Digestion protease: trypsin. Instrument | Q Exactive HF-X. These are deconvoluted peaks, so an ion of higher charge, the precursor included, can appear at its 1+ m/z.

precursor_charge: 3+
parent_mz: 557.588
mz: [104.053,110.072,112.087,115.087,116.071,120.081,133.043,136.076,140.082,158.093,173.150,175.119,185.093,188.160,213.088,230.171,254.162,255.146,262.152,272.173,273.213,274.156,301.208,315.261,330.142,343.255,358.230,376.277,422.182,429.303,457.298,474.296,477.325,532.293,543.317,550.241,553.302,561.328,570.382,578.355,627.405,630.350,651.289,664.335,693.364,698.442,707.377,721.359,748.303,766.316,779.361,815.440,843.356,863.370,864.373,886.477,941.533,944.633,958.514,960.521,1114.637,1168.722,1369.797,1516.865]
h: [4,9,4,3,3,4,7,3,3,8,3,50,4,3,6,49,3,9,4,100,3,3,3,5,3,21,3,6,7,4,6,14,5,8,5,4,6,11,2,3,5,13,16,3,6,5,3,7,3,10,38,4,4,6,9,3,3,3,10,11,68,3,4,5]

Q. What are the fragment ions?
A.
  104.05 imm(M)
  112.09 imm(R-NH3)
  133.04 imm(C(cam))
  158.09 y1-NH3
  175.12 y1
  230.17 cleaved tag
  262.15 y2
  315.26 a1
  343.26 b1
  422.18 y3
  474.30 b2
  543.32 b3-H2O
  550.24 y4
  561.33 b3
  651.29 y5
  693.36 a4
  721.36 b4
  748.30 y6-H2O
  766.32 y6
  863.37 y7

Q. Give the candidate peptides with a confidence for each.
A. (tmt)-IMSC(cam)SPDTQC(cam)SR
Confidence: confident

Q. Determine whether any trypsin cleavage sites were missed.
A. No missed sites.

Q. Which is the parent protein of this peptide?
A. (E3-independent) E2 ubiquitin-conjugating enzyme (UBE2O, Q9C0C9), residues 397 to 408.